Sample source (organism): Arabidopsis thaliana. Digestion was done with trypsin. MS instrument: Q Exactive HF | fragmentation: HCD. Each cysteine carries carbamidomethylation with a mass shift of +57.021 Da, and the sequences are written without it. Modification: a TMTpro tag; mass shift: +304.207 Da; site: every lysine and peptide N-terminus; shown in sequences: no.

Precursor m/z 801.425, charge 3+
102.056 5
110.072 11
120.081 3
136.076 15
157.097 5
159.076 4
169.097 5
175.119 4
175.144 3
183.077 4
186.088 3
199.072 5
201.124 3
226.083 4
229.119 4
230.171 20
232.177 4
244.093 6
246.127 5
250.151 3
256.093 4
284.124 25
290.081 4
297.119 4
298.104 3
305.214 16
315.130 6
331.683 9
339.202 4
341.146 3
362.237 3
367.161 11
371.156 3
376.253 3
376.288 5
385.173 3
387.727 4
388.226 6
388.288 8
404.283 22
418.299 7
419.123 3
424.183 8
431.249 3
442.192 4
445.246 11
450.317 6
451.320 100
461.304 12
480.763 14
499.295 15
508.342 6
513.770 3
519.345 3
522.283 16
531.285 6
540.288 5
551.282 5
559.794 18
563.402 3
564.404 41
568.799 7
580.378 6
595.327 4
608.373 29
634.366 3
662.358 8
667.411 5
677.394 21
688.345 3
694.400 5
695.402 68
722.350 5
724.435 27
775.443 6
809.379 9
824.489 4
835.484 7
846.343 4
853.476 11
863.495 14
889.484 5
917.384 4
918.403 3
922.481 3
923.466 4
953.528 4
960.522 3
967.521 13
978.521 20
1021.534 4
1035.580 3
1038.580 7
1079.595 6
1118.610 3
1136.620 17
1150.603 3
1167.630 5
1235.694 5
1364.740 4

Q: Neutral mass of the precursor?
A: With 1.00728 as the proton mass, (m/z − 1.00728) × 3 = 2401.253 Da.

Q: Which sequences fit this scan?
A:
1. VGFSPADTGVEANECIK | high

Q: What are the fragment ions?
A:
* 451.320 = y1
* 695.402 = b4
* 564.404 = y2
* 608.373 = b3
* 724.435 = y3
* 284.124 = internal-PAD
* 404.283 = b1
* 677.394 = b4-H2O
* 978.521 = b7
* 305.214 = tag ion
* 863.495 = b6
* 967.521 = y5
* 461.304 = b2
* 853.476 = y4
* 580.378 = a3
* 315.130 = internal-EAN
* 244.093 = internal-NE
* 667.411 = a4
* 169.097 = internal-PA
* 102.056 = E immonium
* 157.097 = internal-GV
* 376.288 = a1
* 290.081 = internal-EC
* 159.076 = internal-TG
* 297.119 = internal-EAN-H2O
* 1021.534 = y6-NH3
* 229.119 = internal-VE
* 226.083 = internal-NE-H2O
* 442.192 = internal-PADTG
* 120.081 = F immonium
* 186.088 = internal-AN
* 371.156 = internal-SPAD
* 385.173 = internal-PADT
* 201.124 = internal-VE-CO